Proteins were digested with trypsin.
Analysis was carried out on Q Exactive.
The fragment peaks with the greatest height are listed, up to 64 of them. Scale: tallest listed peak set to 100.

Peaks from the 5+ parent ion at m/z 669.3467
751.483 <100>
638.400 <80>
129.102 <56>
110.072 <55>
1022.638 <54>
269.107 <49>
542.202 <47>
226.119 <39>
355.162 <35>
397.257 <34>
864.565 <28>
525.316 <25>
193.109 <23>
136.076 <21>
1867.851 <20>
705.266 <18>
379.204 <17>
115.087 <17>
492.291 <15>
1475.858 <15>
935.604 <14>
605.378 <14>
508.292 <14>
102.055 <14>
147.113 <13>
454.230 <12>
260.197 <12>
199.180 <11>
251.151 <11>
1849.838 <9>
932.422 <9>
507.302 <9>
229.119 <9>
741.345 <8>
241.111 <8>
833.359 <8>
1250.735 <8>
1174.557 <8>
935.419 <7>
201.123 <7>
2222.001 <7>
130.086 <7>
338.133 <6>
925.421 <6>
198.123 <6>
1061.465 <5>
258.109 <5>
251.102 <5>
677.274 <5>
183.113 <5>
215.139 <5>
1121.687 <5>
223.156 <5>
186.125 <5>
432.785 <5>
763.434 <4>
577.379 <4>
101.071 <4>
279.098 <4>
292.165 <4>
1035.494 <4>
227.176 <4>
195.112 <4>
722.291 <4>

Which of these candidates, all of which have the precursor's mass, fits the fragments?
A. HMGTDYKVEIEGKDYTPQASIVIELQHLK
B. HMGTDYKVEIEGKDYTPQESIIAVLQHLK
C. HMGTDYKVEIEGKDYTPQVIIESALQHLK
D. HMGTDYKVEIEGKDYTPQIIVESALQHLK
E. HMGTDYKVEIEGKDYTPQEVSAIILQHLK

Best fit: E

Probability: 0.99
Identified fragments: [(751.483, "y_6"), (638.400, "y_5"), (129.102, "y_1-H2O"), (110.072, "immonium H"), (1022.638, "y_9"), (269.107, "b_2"), (542.202, "b_5"), (226.119, "PQ internal"), (355.162, "PQE internal"), (397.257, "y_3"), (864.565, "y_7"), (525.316, "y_4"), (136.076, "immonium Y"), (1867.851, "b_16"), (705.266, "b_6"), (492.291, "ILQH internal"), (1475.858, "y_13"), (935.604, "y_8"), (508.292, "y_4-NH3"), (102.055, "immonium E"), (147.113, "y_1"), (454.230, "PQEV internal"), (260.197, "y_2"), (199.180, "II-CO internal"), (251.151, "HL internal"), (1849.838, "b_16-H2O"), (932.422, "b_8"), (507.302, "y_4-H2O"), (229.119, "VE internal"), (741.345, "b_19+++"), (241.111, "a_2"), (833.359, "b_7"), (1250.735, "y_11"), (1174.557, "b_10"), (201.123, "VE-CO internal"), (2222.001, "b_19"), (130.086, "y_1-NH3"), (925.421, "b_16-H2O++"), (198.123, "PQ-CO internal"), (1061.465, "b_9"), (258.109, "QE internal"), (251.102, "DY-CO internal"), (677.274, "a_6"), (223.156, "HL-CO internal"), (186.125, "GK internal"), (432.785, "y_7++"), (101.071, "immonium Q"), (279.098, "DY internal"), (292.165, "YK internal"), (227.176, "II internal")]